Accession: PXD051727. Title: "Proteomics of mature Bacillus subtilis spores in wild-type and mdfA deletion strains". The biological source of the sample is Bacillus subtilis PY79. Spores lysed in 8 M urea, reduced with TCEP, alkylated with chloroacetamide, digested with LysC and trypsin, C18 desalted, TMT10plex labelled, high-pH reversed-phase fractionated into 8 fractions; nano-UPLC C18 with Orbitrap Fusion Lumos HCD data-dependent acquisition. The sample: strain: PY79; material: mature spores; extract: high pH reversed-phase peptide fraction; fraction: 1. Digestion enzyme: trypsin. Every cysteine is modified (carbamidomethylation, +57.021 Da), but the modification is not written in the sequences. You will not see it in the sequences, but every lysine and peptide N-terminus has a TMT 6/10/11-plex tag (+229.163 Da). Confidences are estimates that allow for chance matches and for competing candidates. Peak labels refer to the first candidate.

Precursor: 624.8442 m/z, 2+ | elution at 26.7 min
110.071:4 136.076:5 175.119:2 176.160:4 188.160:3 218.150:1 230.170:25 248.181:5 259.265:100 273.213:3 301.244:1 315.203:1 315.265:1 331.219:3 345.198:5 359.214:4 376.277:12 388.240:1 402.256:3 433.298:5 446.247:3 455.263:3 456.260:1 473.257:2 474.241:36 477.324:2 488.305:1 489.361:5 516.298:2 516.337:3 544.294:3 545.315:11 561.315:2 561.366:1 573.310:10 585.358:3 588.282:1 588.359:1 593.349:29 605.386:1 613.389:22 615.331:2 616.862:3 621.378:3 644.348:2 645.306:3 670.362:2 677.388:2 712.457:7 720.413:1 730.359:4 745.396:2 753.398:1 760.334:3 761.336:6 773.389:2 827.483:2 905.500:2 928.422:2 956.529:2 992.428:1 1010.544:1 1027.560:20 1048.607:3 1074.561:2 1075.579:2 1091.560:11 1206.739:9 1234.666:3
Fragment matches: whole tag (230.170), b1 (345.198), y1 (376.277), a2 (388.240), y2 (489.361), b4 (645.306), b5 (760.334)
Suggested sequence: DANDDLK, probability 0.90
PTMs: only the fixed ones | Share of listed intensity explained: 12% | Protein match: Ribosome-recycling factor (frr, P81101) | Stretches of unproven order: A2-D4